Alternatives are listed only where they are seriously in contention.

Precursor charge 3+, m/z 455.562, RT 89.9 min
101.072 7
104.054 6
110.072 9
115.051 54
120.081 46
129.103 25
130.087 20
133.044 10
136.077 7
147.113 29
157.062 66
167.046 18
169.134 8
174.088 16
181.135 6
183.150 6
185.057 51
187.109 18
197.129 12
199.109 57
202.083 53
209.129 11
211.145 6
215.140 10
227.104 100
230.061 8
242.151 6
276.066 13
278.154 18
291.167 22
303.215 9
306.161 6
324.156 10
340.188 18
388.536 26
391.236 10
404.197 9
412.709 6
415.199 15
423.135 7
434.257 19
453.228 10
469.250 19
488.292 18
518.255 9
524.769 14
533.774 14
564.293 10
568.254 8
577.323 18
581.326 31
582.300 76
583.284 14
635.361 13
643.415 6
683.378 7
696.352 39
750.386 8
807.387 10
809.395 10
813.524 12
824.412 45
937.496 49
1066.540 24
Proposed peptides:
1. SNPEIQDFMRK [near certain]
Modified residues: none
Calculated mass: 1363.6554 Da
Matched intensity: 65%
Bonds covered: 9 of 10
Measured neutral mass: 1363.664 Da
Order taken from the database: S1-N2
Fragment ions:
ion	m/z
PE internal	227.104
y9^2+	582.300
PE-CO internal	199.109
b2	202.083
b2-NH3	185.057
y7	937.496
imm F	120.081
y6	824.412
y5	696.352
y4	581.326
y1	147.113
y9^3+	388.536
y1-H2O	129.103
y8	1066.540
y4^2+	291.167
y1-NH3	130.087
y7^2+	469.250
y3	434.257
PEI internal	340.188
a2	174.088
y8^2+	533.774
y8-H2O^2+	524.769
y4-NH3	564.293
y6-NH3	807.387
y6-NH3^2+	404.197
y2	303.215
imm Q	101.072
imm M	104.054
IQ internal	242.151
y6^2+	412.709

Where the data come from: The origin of the sample is Homo sapiens. Recorded for this sample: method: Q Exactive, LC-MS/MS. The proteins had been digested by trypsin. Fragmentation = HCD.